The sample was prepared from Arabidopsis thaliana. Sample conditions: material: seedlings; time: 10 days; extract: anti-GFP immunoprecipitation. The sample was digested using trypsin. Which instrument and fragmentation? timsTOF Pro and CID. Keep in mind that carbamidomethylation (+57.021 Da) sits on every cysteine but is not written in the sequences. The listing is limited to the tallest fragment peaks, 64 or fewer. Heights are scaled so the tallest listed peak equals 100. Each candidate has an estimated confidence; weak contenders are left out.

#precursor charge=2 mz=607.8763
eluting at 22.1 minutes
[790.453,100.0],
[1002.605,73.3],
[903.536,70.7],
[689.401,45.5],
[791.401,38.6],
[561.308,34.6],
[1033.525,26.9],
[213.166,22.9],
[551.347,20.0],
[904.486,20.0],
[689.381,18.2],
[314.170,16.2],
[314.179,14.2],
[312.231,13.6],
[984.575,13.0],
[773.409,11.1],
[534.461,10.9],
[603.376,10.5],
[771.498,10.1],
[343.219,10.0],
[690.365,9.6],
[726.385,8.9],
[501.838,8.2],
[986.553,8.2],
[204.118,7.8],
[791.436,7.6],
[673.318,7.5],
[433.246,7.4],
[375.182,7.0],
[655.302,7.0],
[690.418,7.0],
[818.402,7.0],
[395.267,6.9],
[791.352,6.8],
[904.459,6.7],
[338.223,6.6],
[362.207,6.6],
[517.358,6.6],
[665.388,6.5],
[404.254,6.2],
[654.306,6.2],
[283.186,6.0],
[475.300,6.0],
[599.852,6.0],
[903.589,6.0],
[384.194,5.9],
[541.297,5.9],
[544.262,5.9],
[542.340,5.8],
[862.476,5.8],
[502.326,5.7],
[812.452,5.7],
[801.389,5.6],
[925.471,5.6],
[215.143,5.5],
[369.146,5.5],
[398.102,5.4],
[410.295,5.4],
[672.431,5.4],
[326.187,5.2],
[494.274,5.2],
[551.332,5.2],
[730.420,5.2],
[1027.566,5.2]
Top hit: IVVITSGKGGVGK (prob. 90%)
Formula: C54H99N15O16; Intensity explained: 36%; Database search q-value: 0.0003; Precursor neutral mass: 1213.738 Da; Stretches of unproven order: I1-V2, S6-K13
Explained peaks: 689.401 -> y8, 790.453 -> y9 +T, 903.536 -> y10 +I, 1002.605 -> y11 +V, 312.231 -> b3 +IVV, 542.340 -> y12-H2O^2